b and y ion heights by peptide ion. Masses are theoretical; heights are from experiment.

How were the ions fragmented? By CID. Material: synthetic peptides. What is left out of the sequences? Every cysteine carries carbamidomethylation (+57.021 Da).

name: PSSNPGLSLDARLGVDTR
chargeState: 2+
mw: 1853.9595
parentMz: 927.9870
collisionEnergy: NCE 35
mz_array: [272.124, 276.167, 386.167, 391.194, 483.220, 490.262, 501.770, 540.241, 547.283, 558.312, 598.307, 601.828, 653.325, 658.370, 660.367, 683.360, 732.894, 735.407, 740.357, 790.407, 792.429, 816.469, 835.945, 840.931, 853.441, 879.461, 887.506, 968.468, 1002.533, 1039.505, 1115.617, 1195.607, 1202.649, 1308.691, 1315.733, 1365.712, 1464.781, 1579.807, 1583.850, 1670.882, 1680.855, 1757.914]
intensity_array: [1, 19, 2, 1, 2, 1, 2, 1, 2, 1, 1, 1, 3, 1, 4, 2, 4, 10, 3, 2, 3, 2, 4, 3, 5, 5, 58, 32, 2, 1, 1, 4, 1, 3, 1, 1, 2, 100, 1, 1, 3, 1]
assignment: ["b3", "y2", "b4", "y3", "b5", "y4", "y9^2+", "b6", "y5", "y10^2+", "b12^2+", "y11^2+", "b7", "y12^2+", "y6", "b14^2+", "b15^2+", "y14^2+", "b8", "b16^2+", "y15^2+", "y7", "y16^2+", "b17^2+", "b9", "y17^2+", "y8", "b10", "y9", "b11", "y10", "b12", "y11", "b13", "y12", "b14", "b15", "b16", "y15", "y16", "b17", "y17"]

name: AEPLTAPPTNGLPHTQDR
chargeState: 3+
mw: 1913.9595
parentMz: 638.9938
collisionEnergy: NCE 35
mz_array: [201.087, 260.130, 290.146, 298.140, 377.186, 411.224, 418.204, 433.728, 512.271, 519.252, 519.260, 583.309, 618.310, 656.311, 680.361, 702.355, 752.879, 753.364, 777.414, 813.418, 857.947, 866.448, 878.462, 922.469, 923.469, 992.505, 1037.512, 1049.526, 1138.560, 1162.610, 1332.666, 1396.722]
intensity_array: [5, 1, 1, 3, 4, 13, 2, 1, 20, 3, 3, 100, 8, 1, 1, 82, 80, 80, 1, 1, 87, 2, 2, 30, 4, 1, 1, 1, 1, 1, 1, 1]
assignment: ["b2", "y4^2+", "y2", "b3", "y6^2+", "b4", "y3", "y7^2+", "b5", "y4", "y9^2+", "b6", "y11^2+", "y5", "b7", "y13^2+", "y14^2+", "y6", "b8", "b16^2+", "y16^2+", "y7", "b9", "y17^2+", "y8", "b10", "y9", "b11", "y10", "b12", "y12", "b14"]

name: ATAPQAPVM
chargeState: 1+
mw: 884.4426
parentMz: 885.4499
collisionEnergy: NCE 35
mz_array: [249.127, 341.182, 346.180, 417.217, 469.241, 540.278, 545.275, 637.330, 642.328, 713.365, 736.399, 814.413]
intensity_array: [1, 1, 5, 8, 3, 68, 1, 3, 100, 26, 35, 1]
assignment: ["y2", "b4", "y3", "y4", "b5", "b6", "y5", "b7", "y6", "y7", "b8", "y8"]

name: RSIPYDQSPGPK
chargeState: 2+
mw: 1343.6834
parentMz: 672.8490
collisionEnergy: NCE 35
mz_array: [244.140, 244.166, 301.187, 357.224, 398.240, 430.717, 454.277, 474.233, 485.272, 494.740, 522.759, 551.270, 551.282, 594.798, 599.796, 613.330, 617.341, 728.357, 732.367, 860.426, 891.421, 947.458, 988.473, 1044.511, 1101.532, 1101.557, 1188.589, 1198.585]
intensity_array: [10, 10, 5, 9, 48, 1, 1, 1, 8, 2, 1, 1, 1, 1, 1, 58, 7, 3, 100, 9, 2, 41, 19, 2, 16, 16, 5, 2]
assignment: ["b2", "y2", "y3", "b3", "y4", "b7^2+", "b4", "b8^2+", "y5", "y9^2+", "b9^2+", "b10^2+", "y10^2+", "y11^2+", "b11^2+", "y6", "b5", "y7", "b6", "b7", "y8", "b8", "y9", "b9", "b10", "y10", "y11", "b11"]